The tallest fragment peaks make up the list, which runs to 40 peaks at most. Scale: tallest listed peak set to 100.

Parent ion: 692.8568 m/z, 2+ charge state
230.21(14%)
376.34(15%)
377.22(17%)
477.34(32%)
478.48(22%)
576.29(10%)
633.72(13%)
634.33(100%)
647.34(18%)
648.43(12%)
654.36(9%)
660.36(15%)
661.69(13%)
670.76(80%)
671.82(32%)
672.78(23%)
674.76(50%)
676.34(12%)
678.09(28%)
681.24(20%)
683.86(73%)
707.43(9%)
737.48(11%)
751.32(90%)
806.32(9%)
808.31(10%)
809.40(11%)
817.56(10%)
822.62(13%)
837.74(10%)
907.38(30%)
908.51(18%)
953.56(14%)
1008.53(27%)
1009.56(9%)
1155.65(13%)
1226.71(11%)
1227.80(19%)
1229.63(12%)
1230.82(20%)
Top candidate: (tmt)-FTTGDAMSK(ac)R
Probability correct: 0.99
Chemical formula: C56[13C]4H98N15[15N]O19S; Theoretical neutral mass: 1383.7019 Da; Mass error: -2.1 ppm; Share of listed intensity explained: 42%; Backbone bonds with an ion: 6 of 9; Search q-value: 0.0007; Protein match: Coactosin-like protein (COTL1, Q14019); Position in protein: 64-73; Measured neutral mass: 1383.699 Da
Annotated peaks: 634.33 y5, 751.32 b5, 683.86 precursor-H2O++, 907.38 y8, 1008.53 y9, 908.51 y8 iso1, 377.22 b1, 953.56 b7, 822.62 b6, 1009.56 y9 iso1, 806.32 y7

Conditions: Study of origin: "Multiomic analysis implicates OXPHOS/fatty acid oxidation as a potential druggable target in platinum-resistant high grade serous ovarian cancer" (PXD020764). The sample material stems from Homo sapiens. Sample conditions: material: cells; health: high grade serous ovarian cancer; extract: acetyl-lysine peptide enrichment (acetylome); multiplexed conditions: cell line pairs (platinum-sensitive and resistant), carboplatin 8 h, 24 h or vehicle, plus bridge channel. Enzyme: trypsin. Precursors were fragmented using CID; instrument: Orbitrap Fusion. Low-resolution MS/MS; allow 0.5 m/z on fragment masses.